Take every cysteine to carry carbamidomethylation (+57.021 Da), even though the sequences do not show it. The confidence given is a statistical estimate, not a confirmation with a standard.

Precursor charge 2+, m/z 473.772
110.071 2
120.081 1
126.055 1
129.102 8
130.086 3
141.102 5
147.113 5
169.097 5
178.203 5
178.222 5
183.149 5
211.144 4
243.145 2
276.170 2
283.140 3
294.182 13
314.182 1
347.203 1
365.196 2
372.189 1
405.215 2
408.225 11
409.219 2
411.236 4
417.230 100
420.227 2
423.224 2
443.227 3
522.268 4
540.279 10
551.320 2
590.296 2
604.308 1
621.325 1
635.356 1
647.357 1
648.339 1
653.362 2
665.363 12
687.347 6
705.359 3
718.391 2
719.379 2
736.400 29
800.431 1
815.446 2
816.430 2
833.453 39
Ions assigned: {"147.113": "y1", "294.182": "y2", "423.224": "y3", "551.320": "y4", "665.363": "y5", "736.400": "y6", "833.453": "y7", "417.230": "y7++", "211.144": "b2", "653.362": "b6", "800.431": "b7", "129.102": "y1-H2O", "130.086": "y1-NH3", "276.170": "y2-H2O", "405.215": "y3-H2O", "647.357": "y5-H2O", "648.339": "y5-NH3", "718.391": "y6-H2O", "719.379": "y6-NH3", "815.446": "y7-H2O", "816.430": "y7-NH3", "408.225": "y7-H2O++", "635.356": "b6-H2O", "183.149": "a2", "141.102": "int(PA-CO)", "169.097": "int(PA)", "243.145": "int(NK)", "283.140": "int(PAN)", "314.182": "int(ANK)", "372.189": "int(NKE)", "411.236": "int(PANK)", "443.227": "int(ANKE)", "540.279": "int(PANKE)", "687.347": "int(PANKEF)", "120.081": "imm F"}
Peptide call: IPANKEFK - 99%
Formula: C44H71N11O12
Residues the ladder does not order: none

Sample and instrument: In terms of species, the sample is from Macaca mulatta. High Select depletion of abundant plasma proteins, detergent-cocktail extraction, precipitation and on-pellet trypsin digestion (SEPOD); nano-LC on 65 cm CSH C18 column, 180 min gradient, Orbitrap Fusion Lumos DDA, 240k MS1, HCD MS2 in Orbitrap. Sample conditions: material: depleted plasma; health: cortical injury of primary motor cortex; time: 14 days after injury (before second infusion). Digestion was done with trypsin. Mass spectrometer: Orbitrap Fusion Lumos. Fragmentation method: HCD.